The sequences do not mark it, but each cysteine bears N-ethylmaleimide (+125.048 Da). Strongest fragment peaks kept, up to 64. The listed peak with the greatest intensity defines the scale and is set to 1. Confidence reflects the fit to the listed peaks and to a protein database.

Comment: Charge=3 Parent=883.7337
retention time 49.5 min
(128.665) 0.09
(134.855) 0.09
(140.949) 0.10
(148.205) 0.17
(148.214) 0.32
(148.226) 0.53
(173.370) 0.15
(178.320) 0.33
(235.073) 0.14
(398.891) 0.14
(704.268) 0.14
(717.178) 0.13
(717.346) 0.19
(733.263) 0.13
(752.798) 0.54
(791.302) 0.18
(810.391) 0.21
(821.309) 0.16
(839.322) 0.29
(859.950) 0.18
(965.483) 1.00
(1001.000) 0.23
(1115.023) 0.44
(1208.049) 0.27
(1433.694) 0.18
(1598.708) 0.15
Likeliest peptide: M(+15.99)SGECAPNVSVSVSTSHTTISGGGSR 90%
PTMs: oxidation on M1 | Precursor error: -0.5 ppm | Intensity explained: 41% | Bond coverage: 6 of 25 | Protein match: Keratin, type II cytoskeletal 1 (KRT1, P04264) | Position in protein: 493-518 | Order not shown by the fragments: M1-S2, G3-E4, P7-V9, S10-V11, S12-R26
Fragment matches: b2 235.07; y15 2+ 717.35; y17 2+ 810.39; y20 2+ 965.48; y21 2+ 1001.00; y22 2+ 1115.02; y24 2+ 1208.05; y15 1433.69

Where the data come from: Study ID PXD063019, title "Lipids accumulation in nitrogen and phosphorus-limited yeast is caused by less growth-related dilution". The study's record names Yarrowia lipolytica and Rhodotorula toruloides. Sample details: strain: IFO0880; material: cells; method: label-free data-dependent acquisition, Orbitrap Fusion Lumos. Proteins were proteolysed with trypsin. Fragmentation used: HCD.